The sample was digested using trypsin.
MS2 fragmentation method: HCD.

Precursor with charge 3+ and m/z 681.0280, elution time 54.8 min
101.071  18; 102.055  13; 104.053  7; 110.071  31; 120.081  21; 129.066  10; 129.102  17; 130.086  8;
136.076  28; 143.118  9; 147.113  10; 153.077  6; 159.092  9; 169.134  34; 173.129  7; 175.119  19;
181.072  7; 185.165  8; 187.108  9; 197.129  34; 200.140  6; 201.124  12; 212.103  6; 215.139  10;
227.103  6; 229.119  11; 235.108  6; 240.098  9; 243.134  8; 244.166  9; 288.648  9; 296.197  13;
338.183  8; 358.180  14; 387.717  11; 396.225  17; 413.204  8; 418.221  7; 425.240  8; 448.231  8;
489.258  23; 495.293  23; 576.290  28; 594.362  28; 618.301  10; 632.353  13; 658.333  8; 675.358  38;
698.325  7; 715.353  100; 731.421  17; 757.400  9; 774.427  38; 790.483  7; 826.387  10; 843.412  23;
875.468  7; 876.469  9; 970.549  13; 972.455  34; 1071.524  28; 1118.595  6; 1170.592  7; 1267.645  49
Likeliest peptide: [+43.0058]-HPGLQVVPVVEQPEAGWR [high]
Mods: carbamylation on the N-terminus
Elemental formula: C92H141N27O26
Precursor mass error: +3.9 ppm
Explained intensity: 77%
Precursor neutral mass: 2040.062 Da
Order not fixed by the main ion series: P2-L4, G16-W17
Marked peaks: 715.353 [y_6], 1267.645 [y_11], 675.358 [b_6], 774.427 [b_7], 169.134 [internal-VP-CO], 972.455 [y_8], 197.129 [internal-VP], 110.071 [imm(H)], 576.290 [b_5], 594.362 [internal-PGLQVV], 1071.524 [y_9], 489.258 [y_4], 495.293 [internal-PGLQV], 843.412 [y_7], 175.119 [y_1], 101.071 [imm(Q)], 396.225 [internal-PGLQ], 358.180 [y_6^2], 102.055 [imm(E)], 296.197 [internal-VVP], 970.549 [b_9], 201.124 [internal-VE-CO], 229.119 [internal-VE], 387.717 [b_7^2], 129.066 [internal-AG], 618.301 [y_5], 826.387 [y_7-NH3], 159.092 [imm(W)], 757.400 [b_7-NH3], 288.648 [b_5^2], 448.231 [b_4], 425.240 [internal-PVVE], 338.183 [b_6^2], 658.333 [b_6-NH3], 413.204 [y_7-H2O^2], 418.221 [y_3], 181.072 [b_1], 1170.592 [y_10], 698.325 [y_6-NH3], 227.103 [internal-PE], 153.077 [a_1]